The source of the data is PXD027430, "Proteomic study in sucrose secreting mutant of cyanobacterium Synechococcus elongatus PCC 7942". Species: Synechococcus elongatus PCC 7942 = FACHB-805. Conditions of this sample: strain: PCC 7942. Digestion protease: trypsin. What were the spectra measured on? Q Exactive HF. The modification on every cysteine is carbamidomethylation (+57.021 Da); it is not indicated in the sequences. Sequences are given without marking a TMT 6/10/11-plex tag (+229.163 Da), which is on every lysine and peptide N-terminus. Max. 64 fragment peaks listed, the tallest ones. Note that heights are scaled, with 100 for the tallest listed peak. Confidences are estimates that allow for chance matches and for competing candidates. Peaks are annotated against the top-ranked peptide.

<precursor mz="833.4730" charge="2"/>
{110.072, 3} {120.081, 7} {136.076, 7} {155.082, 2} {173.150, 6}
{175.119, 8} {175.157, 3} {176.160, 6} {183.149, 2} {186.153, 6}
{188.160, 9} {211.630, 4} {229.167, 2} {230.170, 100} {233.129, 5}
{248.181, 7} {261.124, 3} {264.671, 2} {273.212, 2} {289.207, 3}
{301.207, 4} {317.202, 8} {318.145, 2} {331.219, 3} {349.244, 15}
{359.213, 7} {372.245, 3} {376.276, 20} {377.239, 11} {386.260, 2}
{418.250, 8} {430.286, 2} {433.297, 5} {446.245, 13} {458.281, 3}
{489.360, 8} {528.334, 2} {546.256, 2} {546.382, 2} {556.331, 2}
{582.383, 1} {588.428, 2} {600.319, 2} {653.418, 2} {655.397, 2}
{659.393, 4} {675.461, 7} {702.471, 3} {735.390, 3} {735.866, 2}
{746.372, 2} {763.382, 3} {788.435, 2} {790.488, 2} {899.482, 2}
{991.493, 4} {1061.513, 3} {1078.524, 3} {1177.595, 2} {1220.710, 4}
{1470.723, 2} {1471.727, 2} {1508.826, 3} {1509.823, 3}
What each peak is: y(1) 376.28 | y(2) 489.36 | y(3) 588.43 | y(4) 675.46 | y(5) 790.49 | y(9) 1220.71 | b(1) 317.20 | b(2) 446.25 | b(4) 600.32 | b(5) 763.38 | b(7) 991.49 | b(8) 1078.52 | b(9) 1177.60 | a(1) 289.21 | a(2) 418.25 | a(5) 735.39 | int(PGY) 318.15 | int(PGYLD) 546.26 | imm Y 136.08 | whole tag 230.17
Call: SEPGYLDSVLK
Match probability: 0.99
Mods: only the fixed ones
Chemical formula: C70[13C]8H126N14[15N]2O23
Theoretical neutral mass: 1664.9391 Da
Error: -4.6 ppm
Share of listed intensity explained: 55%
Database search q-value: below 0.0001
Neutral mass: 1664.931 Da
Residues the ladder does not order: P3-G4